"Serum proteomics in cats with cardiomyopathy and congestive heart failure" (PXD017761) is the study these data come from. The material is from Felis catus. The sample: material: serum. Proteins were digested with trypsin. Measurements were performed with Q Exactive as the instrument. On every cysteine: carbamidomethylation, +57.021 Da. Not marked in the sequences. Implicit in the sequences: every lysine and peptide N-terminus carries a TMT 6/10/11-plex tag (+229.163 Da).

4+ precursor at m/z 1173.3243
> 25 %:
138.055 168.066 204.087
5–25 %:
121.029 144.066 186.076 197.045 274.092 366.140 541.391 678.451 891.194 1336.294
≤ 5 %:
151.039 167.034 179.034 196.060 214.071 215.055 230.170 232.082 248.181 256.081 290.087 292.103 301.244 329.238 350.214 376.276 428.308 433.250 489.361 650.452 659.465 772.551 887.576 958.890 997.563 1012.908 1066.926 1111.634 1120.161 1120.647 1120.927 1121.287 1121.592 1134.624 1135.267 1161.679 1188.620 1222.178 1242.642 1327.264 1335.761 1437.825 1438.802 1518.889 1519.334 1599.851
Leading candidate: not identified